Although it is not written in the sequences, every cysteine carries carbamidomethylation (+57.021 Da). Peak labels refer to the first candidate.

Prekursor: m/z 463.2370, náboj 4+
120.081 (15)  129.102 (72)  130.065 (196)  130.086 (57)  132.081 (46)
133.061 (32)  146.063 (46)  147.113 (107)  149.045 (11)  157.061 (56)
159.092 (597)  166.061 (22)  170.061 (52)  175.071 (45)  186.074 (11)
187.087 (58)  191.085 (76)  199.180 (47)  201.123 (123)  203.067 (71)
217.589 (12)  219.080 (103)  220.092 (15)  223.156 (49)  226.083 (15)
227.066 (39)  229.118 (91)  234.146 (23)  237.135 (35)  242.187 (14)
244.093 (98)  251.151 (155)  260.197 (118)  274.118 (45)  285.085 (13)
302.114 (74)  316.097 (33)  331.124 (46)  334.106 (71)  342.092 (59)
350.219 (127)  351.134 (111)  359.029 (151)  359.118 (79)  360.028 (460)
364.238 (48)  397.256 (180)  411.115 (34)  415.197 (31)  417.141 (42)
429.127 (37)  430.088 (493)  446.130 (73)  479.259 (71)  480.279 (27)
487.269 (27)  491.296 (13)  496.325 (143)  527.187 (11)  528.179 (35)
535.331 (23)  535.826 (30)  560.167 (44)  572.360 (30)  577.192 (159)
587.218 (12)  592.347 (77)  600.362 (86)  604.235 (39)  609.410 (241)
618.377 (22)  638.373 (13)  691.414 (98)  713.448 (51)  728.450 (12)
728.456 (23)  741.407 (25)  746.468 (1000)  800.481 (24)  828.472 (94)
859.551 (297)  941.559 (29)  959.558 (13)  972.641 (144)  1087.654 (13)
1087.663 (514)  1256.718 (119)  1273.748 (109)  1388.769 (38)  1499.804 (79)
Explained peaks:
mz,ion
147.113,y1 +K
260.197,y2 +L
397.256,y3 +H
496.325,y4 +V
609.410,y5 +L
746.468,y6 +H
859.551,y7 +I
972.641,y8 +L
1087.663,y9 +D
1273.748,y10 +W
1388.769,y11 +D
219.080,b2 +MS
334.106,b3 +D
577.192,b5 +QD
129.102,y1-H2O
130.086,y1-NH3
242.187,y2-H2O
535.331,y9-H2O++
535.826,y9-NH3++
1256.718,y10-NH3
1499.804,y12-NH3
316.097,b3-H2O
560.167,b5-NH3
191.085,a2
175.071,internal-SD-CO
201.123,internal-DL-CO
203.067,internal-SD
223.156,internal-IH-CO
229.118,internal-DL
237.135,internal-VH
244.093,internal-DQ
251.151,internal-IH
274.118,internal-DW-CO
302.114,internal-DW
331.124,internal-SDQ
350.219,internal-HLV
359.118,internal-DQD
364.238,internal-LIH
415.197,internal-WDL
417.141,internal-DWD
479.259,internal-DLIH
159.092,Imm-W
Proposed peptides: {"MSDQDWDLIHLVHLK": "almost certain, 99%"}
Calculated monoisotopic mass: 1848.9193 Da
Precursor mass error: -0.2 ppm
Measured neutral mass: 1848.919 Da

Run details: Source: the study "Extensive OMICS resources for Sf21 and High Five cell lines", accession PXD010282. The study covers Spodoptera frugiperda and Trichoplusia ni. Proteins were subjected to digestion with trypsin. Fragments with a clear isotope pattern were recalculated as singly charged ions.